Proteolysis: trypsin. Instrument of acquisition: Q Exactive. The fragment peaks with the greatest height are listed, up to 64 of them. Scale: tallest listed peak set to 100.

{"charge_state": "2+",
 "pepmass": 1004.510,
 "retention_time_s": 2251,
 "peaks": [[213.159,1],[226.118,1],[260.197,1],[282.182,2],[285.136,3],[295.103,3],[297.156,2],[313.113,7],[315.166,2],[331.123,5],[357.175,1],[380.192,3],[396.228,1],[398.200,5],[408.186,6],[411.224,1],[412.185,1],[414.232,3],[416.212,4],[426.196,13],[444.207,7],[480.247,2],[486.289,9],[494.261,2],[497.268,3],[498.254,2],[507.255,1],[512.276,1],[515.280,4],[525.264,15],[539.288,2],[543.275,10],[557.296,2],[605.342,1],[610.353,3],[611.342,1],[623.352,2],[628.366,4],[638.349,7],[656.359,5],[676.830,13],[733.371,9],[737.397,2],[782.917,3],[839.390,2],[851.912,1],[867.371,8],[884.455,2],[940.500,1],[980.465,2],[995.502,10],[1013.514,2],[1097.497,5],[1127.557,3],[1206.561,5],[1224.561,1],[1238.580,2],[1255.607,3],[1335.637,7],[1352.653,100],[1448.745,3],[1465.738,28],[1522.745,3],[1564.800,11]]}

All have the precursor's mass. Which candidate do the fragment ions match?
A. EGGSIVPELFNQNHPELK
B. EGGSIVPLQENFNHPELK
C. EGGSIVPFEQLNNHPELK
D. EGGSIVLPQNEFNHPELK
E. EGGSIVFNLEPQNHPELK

D

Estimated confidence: 0.99
Annotation: 1352.653: y11; 1465.738: y12; 525.264: b6-H2O; 426.196: b5-H2O; 676.830: y11++; 1564.800: y13; 543.275: b6; 995.502: b10; 733.371: y12++; 486.289: y4; 444.207: b5; 638.349: b7-H2O; 1335.637: y11-NH3; 313.113: b4-H2O; 656.359: b7; 331.123: b4; 515.280: a6; 416.212: a5; 628.366: a7; 1127.557: y9; 782.917: y13++; 1522.745: b14; 1255.607: y10; 1448.745: y12-NH3; 623.352: y5; 1013.514: y8; 315.166: int(GGSI); 884.455: y7; 737.397: y6; 1238.580: y10-NH3; 605.342: y5-H2O; 260.197: y2; 213.159: int(IV); 226.118: int(PQ)